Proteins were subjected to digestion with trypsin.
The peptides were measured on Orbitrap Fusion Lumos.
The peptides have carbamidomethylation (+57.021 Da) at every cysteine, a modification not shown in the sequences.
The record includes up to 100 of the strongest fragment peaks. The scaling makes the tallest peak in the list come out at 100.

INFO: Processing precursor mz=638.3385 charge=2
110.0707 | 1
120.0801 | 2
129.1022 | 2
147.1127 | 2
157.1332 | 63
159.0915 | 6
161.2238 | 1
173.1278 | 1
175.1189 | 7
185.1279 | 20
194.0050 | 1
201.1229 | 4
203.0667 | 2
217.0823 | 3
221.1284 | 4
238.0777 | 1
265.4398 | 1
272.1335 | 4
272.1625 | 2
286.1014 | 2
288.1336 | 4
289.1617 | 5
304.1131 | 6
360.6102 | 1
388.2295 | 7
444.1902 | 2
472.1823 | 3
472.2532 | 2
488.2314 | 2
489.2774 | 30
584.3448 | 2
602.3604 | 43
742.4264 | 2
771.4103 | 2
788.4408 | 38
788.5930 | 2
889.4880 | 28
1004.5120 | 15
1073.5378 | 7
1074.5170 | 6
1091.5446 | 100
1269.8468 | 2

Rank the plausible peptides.
AISDTWLTVNR
How sure: 99%
Next best: none found

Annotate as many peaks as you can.
1091.5446	y9
157.1332	a2
602.3604	y5
788.4408	y6
489.2774	y4
889.4880	y7
185.1279	b2
1004.5120	y8
388.2295	y3
1073.5378	y9-H2O
175.1189	y1
304.1131	internal SDT
1074.5170	y9-NH3
159.0915	imm. W
289.1617	y2
201.1229	internal IS
272.1335	y2-NH3
288.1336	internal TW
217.0823	internal DT
286.1014	internal SDT-H2O
472.2532	y4-NH3
488.2314	b5
584.3448	y5-H2O
203.0667	internal SD
272.1625	b3
771.4103	y6-NH3
173.1278	internal IS-CO

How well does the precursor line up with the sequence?
The error is +0.4 ppm, given a calculated m/z of 638.3382.